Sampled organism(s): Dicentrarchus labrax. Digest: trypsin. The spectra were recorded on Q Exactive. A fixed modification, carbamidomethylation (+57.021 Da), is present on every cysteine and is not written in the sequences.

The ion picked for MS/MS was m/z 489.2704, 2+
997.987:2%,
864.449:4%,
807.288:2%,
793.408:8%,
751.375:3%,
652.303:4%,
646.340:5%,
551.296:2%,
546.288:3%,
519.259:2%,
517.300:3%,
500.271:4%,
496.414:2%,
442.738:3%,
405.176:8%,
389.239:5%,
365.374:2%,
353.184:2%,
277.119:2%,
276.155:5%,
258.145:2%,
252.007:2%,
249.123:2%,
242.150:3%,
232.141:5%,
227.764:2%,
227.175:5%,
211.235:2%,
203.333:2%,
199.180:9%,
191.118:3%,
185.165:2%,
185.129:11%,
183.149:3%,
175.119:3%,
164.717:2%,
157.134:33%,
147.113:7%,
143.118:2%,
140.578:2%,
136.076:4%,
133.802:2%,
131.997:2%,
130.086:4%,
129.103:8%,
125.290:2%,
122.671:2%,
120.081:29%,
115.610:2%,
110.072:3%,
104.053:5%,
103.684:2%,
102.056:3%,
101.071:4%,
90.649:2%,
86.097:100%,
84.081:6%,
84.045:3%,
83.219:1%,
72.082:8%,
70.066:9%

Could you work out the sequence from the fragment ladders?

The neutral mass calculated from the precursor m/z 489.2704 and charge 2+ is 976.526 Da.

Take water plus a proton (19.018) as the start and read the y series from the C-terminus:
y1 147.113: +128.095 = K
y2 276.155: +129.042 = E
y3 389.239: +113.084 = L/I
y4 517.300: +128.061 = Q
y5 646.340: +129.040 = E
y6 793.408: +147.068 = F
y7 864.449: +71.041 = A
Gap between the last y ion and the whole peptide (MH+): 113.08 = L/I

Match: LAFEQLEK, calculated mass 976.523 Da. These steps cannot tell L from I.

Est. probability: 0.99
Ion assignments:
84.045 → E-H2O immonium
84.081 → K-NH3 immonium
86.097 → L/I immonium
101.071 → Q immonium
102.056 → E immonium
120.081 → F immonium
129.103 → y1-H2O
130.086 → y1-NH3
147.113 → y1
157.134 → a2
185.129 → b2
242.150 → int. QL
249.123 → int. FE-CO
258.145 → y2-H2O
276.155 → y2
277.119 → int. FE
389.239 → y3
405.176 → int. FEQ
500.271 → y4-NH3
517.300 → y4
646.340 → y5
793.408 → y6
864.449 → y7